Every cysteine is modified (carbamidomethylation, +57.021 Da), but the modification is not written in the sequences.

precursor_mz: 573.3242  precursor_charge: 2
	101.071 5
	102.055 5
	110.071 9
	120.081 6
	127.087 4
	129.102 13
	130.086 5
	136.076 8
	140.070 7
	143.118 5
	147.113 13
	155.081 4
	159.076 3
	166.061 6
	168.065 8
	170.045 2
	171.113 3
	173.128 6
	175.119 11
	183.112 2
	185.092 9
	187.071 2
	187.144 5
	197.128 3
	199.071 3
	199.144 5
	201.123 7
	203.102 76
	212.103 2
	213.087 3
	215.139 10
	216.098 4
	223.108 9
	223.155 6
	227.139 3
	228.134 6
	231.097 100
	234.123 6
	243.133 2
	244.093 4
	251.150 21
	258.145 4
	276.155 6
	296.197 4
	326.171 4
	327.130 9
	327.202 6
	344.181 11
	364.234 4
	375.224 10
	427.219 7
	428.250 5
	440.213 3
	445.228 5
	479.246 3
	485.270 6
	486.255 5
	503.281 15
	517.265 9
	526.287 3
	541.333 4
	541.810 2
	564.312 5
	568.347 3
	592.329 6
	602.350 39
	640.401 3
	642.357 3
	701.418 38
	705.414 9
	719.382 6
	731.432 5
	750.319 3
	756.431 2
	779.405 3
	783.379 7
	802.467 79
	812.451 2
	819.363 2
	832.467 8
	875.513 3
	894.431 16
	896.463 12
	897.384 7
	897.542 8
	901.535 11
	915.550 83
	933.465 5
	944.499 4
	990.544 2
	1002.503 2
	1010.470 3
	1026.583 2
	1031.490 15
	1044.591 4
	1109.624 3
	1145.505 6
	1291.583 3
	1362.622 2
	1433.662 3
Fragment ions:
y1 +K: 147.11
y2 +E: 276.16
y3 +V: 375.22
y4 +Q: 503.28
y5 +V: 602.35
y6 +V: 701.42
y7 +T: 802.47
y8 +L: 915.55
y9 +E: 1044.59
b2 +TE: 231.10
b3 +L: 344.18
b4 +T: 445.23
y1-H2O: 129.10
y1-NH3: 130.09
y2-H2O: 258.15
y4-H2O: 485.27
y4-NH3: 486.26
y8-H2O: 897.54
y9-H2O: 1026.58
b2-H2O: 213.09
b3-H2O: 326.17
b4-H2O: 427.22
b5-H2O: 526.29
a2: 203.10
prec-H2O++: 564.31
TV-CO internal: 173.13
TV-H2O internal: 183.11
LT-CO internal: 187.14
LT-H2O internal: 197.13
VV internal: 199.14
TV internal: 201.12
LT internal: 215.14
VQ internal: 228.13
EL internal: 243.13
VVQ internal: 327.20
TVVQ internal: 428.25
imm. Q: 101.07
imm. E: 102.06
Shortlist:
  TELTVVQVEK, near certain
Modified residues: none
Elemental formula: C50H88N12O18
Matched intensity: 64%
Cleavages seen: 9 of 9
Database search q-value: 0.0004
Neutral mass: 1144.634 Da
Order taken from the database: none

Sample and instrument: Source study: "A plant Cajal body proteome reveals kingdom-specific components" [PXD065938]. The sample material stems from Nicotiana benthamiana. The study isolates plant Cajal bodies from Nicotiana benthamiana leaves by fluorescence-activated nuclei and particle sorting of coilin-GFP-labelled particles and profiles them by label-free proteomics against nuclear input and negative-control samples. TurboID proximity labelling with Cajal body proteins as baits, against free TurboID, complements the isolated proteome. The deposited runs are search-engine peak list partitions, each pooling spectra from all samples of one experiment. Sample conditions: material: leaf nuclear fractions and isolated Cajal bodies; extract: fluorescence-activated sorted nuclei and particles, crosslink reversed; method: label-free, Orbitrap Exploris 480, top20 HCD; pooled peak list. Proteins were proteolysed with trypsin. The peak lists were processed by MaxQuant, which moves fragments of known charge to their 1+ m/z.